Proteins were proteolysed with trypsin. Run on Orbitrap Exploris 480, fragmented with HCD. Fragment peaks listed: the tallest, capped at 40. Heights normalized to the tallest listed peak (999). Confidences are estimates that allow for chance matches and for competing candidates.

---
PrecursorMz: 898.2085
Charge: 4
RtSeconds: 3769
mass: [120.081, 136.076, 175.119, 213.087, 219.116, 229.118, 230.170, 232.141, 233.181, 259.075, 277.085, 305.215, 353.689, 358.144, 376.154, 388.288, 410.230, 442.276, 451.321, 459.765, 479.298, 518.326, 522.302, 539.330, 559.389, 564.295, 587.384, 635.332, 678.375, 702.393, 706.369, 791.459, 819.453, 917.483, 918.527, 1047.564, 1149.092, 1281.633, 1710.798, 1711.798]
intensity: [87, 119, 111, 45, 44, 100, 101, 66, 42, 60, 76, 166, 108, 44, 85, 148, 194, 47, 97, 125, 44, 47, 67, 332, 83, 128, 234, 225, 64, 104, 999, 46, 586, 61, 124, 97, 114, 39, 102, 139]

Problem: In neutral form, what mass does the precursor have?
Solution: Subtract 1.00728 from the m/z and multiply the result by 4: 3588.805 Da.

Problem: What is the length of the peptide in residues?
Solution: It has 28 residues.

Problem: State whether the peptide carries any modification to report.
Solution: Yes, specifically a TMTpro tag on the N-terminus, oxidation on M9 and a TMTpro tag on K13.

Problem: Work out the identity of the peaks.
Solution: 120.081 -> imm. F; 136.076 -> imm. Y; 175.119 -> y1; 229.118 -> internal VE; 232.141 -> y2; 259.075 -> internal EM[+15.9949]-H2O; 277.085 -> internal EM[+15.9949]; 305.215 -> tag ion; 358.144 -> internal VEM[+15.9949]-H2O; 376.154 -> internal VEM[+15.9949]; 442.276 -> y4; 522.302 -> y5-NH3; 539.330 -> y5; 564.295 -> b3; 587.384 -> internal PGK[+304.2071]; 635.332 -> b4; 678.375 -> a5; 702.393 -> y6; 706.369 -> b5; 791.459 -> a6; 819.453 -> b6; 917.483 -> y8; 918.527 -> b7; 1047.564 -> b8; 1149.092 -> y18²⁺; 1710.798 -> y15; 1711.798 -> y15 M+1

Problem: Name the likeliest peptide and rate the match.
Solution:
1. [+304.2071]-SGDAAIVEM[+15.9949]VPGK[+304.2071]PMCVESFSQYPPLGR (confident, 98%)

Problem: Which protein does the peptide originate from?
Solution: Elongation factor 1-alpha 2 (EEF1A2, Q05639), residues 396 to 423.

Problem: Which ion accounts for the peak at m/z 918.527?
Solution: m/z 918.527 = b7; the first 7 residues (SGDAAIV), charge 1+.

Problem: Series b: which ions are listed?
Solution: b3, b4, b5, b6, b7 and b8.

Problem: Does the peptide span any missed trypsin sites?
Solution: None.